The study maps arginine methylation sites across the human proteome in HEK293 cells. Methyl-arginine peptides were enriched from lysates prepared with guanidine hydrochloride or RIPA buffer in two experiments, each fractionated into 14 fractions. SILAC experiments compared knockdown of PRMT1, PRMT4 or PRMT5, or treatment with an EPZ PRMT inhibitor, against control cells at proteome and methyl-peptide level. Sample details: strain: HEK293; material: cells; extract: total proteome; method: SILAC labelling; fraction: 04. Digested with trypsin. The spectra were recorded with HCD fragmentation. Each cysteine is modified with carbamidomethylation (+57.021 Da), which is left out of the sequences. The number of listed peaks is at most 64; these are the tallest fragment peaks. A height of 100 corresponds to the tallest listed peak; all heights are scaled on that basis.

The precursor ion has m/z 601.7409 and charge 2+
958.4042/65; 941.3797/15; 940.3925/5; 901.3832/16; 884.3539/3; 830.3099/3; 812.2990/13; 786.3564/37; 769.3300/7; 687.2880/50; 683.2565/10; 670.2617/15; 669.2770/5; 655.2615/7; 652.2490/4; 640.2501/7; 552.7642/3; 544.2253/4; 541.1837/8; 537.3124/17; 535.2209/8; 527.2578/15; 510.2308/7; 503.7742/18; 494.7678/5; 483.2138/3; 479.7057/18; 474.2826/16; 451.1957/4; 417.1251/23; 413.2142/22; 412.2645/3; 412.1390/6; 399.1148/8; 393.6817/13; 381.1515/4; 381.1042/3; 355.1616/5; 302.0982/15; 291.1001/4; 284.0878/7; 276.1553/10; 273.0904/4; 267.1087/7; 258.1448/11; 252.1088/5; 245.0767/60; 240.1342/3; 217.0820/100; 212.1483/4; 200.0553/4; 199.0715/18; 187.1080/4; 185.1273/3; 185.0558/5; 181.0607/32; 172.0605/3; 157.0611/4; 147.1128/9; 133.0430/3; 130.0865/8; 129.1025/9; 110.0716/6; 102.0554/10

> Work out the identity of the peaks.
imm E 102.0554
imm H 110.0716
y1-H2O 129.1025
y1-NH3 130.0865
imm C(cam) 133.0430
y1 147.1128
a2 217.0820
b2 245.0767
int NH 252.1088
y2-H2O 258.1448
int HE 267.1087
y2 276.1553
b3-H2O 284.0878
b3 302.0982
int NHE 381.1515
y6++ 393.6817
b4-H2O 399.1148
int CNH 412.1390
y3 413.2142
b4 417.1251
y7++ 451.1957
y8++ 479.7057
y4-NH3 510.2308
y4 527.2578
y9-H2O++ 535.2209
int CNHE 541.1837
y9++ 544.2253
y5-H2O 669.2770
y5-NH3 670.2617
y5 687.2880
y6-NH3 769.3300
y6 786.3564
y7-NH3 884.3539
y7 901.3832
y8-H2O 940.3925
y8-NH3 941.3797
y8 958.4042

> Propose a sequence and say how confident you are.
DEGDVCNHEK
Reliability: very strong, 99%

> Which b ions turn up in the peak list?
b2, b3 and b4.

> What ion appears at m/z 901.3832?
m/z 901.3832 = y7; the last 7 residues (DVCNHEK), charge 1+.

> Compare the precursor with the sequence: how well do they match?
With a calculated m/z of 601.7408, the error comes to +0.2 ppm.

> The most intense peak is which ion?
Ion a2 is the peak at m/z 217.0820: the first 2 residues (DE), charge 1+, minus CO.